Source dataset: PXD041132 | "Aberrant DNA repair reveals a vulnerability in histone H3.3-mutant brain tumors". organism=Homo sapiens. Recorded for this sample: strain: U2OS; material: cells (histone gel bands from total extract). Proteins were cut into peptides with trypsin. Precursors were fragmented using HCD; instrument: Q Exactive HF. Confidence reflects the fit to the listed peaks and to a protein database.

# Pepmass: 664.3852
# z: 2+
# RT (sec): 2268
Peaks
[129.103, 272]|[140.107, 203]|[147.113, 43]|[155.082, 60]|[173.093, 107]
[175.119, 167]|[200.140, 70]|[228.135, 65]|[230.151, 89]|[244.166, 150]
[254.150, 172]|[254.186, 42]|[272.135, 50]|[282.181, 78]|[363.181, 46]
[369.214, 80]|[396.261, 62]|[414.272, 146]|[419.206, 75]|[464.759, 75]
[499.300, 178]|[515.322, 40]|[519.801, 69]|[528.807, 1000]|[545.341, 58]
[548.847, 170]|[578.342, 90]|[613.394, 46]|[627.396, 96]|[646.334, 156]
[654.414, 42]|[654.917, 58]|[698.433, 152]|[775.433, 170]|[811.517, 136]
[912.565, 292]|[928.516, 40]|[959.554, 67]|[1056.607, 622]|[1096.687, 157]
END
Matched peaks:
129.103 y1-H2O+
147.113 y1+
155.082 b2-H2O+
173.093 b2+
244.166 a3+
254.150 b3-H2O+
254.186 internal PK[+56.0262]-CO
282.181 internal PK[+56.0262]
369.214 b4+
519.801 y8-H2O++
528.807 y8++
545.341 y4+
578.342 y9++
775.433 y6+
959.554 y7+
1056.607 y8+
Peptide call: ATVPK[+56.0262]TEIREK
Confidence: high, 90%
Formula: C58H102N16O19
Theoretical neutral mass: 1326.7507 Da
Cleavages seen: 6 of 10
Protein match: Small ribosomal subunit protein eS24 (RPS24, P62847)
Location: 33-43
Observed mass: 1326.756 Da